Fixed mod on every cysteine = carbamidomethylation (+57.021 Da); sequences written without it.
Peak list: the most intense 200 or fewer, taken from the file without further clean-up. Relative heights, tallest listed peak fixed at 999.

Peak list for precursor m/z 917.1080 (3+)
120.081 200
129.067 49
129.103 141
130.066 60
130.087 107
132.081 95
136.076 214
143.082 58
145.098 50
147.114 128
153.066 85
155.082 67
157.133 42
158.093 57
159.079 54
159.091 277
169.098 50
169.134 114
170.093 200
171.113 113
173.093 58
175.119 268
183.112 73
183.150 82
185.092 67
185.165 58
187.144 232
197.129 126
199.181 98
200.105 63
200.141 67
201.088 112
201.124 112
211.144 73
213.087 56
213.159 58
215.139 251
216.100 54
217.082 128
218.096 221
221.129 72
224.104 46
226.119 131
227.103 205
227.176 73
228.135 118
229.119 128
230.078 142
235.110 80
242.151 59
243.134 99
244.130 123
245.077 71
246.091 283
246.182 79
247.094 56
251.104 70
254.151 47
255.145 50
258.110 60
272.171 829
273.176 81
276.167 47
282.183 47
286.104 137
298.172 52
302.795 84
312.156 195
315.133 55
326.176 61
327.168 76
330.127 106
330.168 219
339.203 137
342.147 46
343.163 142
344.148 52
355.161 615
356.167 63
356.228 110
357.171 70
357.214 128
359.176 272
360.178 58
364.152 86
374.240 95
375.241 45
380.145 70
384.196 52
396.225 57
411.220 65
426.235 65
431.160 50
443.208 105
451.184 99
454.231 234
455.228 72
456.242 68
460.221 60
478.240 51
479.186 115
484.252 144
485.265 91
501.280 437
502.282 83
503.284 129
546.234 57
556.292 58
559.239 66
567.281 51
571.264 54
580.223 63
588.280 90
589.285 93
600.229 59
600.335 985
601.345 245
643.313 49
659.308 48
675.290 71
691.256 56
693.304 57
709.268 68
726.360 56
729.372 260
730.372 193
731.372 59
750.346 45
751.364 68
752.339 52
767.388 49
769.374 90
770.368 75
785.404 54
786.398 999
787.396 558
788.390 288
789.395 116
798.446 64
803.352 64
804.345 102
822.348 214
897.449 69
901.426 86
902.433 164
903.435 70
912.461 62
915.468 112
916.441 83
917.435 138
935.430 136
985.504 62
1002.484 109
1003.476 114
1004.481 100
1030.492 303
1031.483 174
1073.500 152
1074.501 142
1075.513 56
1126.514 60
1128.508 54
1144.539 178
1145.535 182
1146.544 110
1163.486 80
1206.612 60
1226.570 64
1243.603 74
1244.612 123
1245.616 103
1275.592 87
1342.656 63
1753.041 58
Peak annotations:
129.103	y1-H2O
130.087	y1-NH3
136.076	immonium Y
147.114	y1
159.091	immonium W
187.144	a2
197.129	b2-H2O
215.139	b2
246.182	y2
312.156	b3-H2O
330.168	b3
343.163	LND internal
344.148	DLD internal
355.161	PEQ internal
356.167	PEQ internal+i
356.228	y3-H2O
357.214	y3-NH3
364.152	YAE internal
374.240	y3
375.241	y3+i
380.145	TDY internal
431.160	DEW internal
451.184	TDYA internal
454.231	PEQV internal
485.265	y4-H2O
503.284	y4
600.335	y5
675.290	b6-H2O
693.304	b6
769.374	y6-NH3
804.345	b7-H2O
822.348	b7
897.449	y7-H2O
915.468	y7
935.430	b8
1030.492	y8
1144.539	b10-H2O
1145.535	b10-NH3
1146.544	b10-NH3+i
1244.612	y10
1245.616	y10+i
Candidates, best first: {"ITDYAEELLNDLDTLDEWPEQVK": 0.99}
PTMs: none
Molecular formula: C122H185N27O45
Theoretical neutral mass: 2748.3018 Da
Bonds covered: 13 of 22
From protein: Leucine--tRNA ligase (leuS, B4EV14)
Position in protein: 195-217
Measured neutral mass: 2748.302 Da
Residues the ladder does not order: I1-T2, Y4-E6, L9-D13, T14-L15, E17-W18

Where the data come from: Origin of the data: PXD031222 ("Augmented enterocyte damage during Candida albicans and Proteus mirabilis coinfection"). The study covers Candida albicans and Proteus mirabilis HI4320. Conditions of this sample: strain: HI4320; medium: KBM cell culture medium; treatment: none (unconditioned medium); time: 5 h. Protease: trypsin. Run on Q Exactive HF.